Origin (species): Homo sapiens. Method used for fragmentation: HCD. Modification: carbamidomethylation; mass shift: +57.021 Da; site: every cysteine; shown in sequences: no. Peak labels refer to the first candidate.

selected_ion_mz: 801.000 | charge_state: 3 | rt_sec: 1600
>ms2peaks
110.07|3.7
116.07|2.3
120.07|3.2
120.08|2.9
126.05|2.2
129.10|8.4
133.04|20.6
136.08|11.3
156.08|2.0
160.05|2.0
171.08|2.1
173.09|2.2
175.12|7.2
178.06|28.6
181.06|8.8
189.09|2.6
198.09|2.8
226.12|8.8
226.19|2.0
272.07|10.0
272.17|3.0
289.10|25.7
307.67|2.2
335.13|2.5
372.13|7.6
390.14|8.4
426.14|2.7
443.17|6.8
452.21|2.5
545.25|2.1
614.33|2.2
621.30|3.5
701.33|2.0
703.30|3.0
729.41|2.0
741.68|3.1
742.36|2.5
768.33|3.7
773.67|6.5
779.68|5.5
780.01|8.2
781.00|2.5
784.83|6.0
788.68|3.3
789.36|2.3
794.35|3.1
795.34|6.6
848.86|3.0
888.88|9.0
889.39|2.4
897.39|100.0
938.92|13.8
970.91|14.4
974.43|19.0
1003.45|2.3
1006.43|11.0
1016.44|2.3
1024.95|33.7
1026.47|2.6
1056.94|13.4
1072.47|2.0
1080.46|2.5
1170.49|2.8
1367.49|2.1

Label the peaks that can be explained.
175.12 = y1 +R, 272.17 = y2 +P, 614.33 = y5 +GER, 307.67 = y5(2+), 452.21 = y7(2+) +CE, 545.25 = y8(2+) +W, 703.30 = y11(2+) +GCV, 784.83 = y12(2+) +Y, 848.86 = y13(2+) +Q, 897.39 = y14(2+) +P, 970.91 = y15(2+) +M(ox), 1006.43 = y16(2+) +A, 1056.94 = y17(2+) +T, 289.10 = b2 +CQ, 390.14 = b3 +T, 1072.47 = y8-17, 888.88 = y14-17(2+), 938.92 = y15-64(2+), 974.43 = y16-64(2+), 1024.95 = y17-64(2+), 272.07 = b2-17, 372.13 = b3-18, 443.17 = b4-18, 133.04 = a1, 173.09 = internal TA, 226.12 = internal PQ, 136.08 = immonium Y

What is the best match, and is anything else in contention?
CQTAM(ox)PQYGCVWCEGERPR
Probability correct: 99%

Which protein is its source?
Plexin-B1 (PLXNB1, O43157), residues 1032 to 1050.

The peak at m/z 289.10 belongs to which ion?
m/z 289.10 = b2; the first 2 residues (CQ), charge 1+.

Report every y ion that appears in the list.
y1, y2, y5, y7, y8, y11, y12, y13, y14, y15, y16 and y17.